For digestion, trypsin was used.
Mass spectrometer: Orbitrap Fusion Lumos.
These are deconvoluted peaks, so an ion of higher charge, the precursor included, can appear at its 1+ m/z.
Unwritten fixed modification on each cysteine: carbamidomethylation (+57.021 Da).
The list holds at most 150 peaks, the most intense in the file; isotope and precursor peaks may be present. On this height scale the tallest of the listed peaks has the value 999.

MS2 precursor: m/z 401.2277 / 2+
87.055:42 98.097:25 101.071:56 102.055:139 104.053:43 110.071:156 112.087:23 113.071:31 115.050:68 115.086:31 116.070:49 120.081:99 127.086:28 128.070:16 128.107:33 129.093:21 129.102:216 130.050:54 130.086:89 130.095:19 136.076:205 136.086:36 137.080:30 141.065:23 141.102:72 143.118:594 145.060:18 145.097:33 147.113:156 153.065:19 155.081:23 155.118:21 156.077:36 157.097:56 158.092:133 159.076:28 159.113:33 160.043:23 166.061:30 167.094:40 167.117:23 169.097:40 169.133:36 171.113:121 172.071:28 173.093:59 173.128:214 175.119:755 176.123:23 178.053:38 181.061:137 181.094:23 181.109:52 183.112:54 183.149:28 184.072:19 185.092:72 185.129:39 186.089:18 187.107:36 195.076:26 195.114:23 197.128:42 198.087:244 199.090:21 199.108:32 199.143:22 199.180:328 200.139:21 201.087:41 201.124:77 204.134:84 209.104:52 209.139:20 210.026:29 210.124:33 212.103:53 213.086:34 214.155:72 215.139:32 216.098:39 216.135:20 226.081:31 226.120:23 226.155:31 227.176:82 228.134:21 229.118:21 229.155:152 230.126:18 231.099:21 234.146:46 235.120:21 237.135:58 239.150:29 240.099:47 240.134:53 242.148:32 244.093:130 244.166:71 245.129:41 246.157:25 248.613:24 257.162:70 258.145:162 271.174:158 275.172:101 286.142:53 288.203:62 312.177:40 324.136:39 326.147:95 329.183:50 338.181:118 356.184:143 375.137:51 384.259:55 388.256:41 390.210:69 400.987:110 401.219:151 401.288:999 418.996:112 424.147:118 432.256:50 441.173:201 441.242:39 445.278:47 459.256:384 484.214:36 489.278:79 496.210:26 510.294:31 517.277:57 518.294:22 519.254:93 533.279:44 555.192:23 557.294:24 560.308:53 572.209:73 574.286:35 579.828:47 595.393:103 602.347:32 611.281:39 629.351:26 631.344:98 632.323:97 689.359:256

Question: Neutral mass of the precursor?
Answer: Result 800.441 Da; calc: (m/z − 1.00728) × 2.

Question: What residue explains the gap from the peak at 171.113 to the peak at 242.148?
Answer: Delta = 71.035; match: alanine (A) (residue mass 71.037).

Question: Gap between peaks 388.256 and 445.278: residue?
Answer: A difference of 57.022 is observed; it matches glycine (G), residue mass 57.021.

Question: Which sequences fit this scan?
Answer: LGADGIQK (confidence 99%)

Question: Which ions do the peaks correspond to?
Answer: 101.071 (imm. Q), 129.102 (y1-H2O), 130.086 (y1-NH3), 143.118 (a2), 147.113 (y1), 171.113 (b2), 214.155 (a3), 242.148 (b3), 257.162 (y2-H2O), 258.145 (y2-NH3), 275.172 (y2), 388.256 (y3), 445.278 (y4), 560.308 (y5), 631.344 (y6)

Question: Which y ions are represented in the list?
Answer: y1, y2, y3, y4, y5 and y6.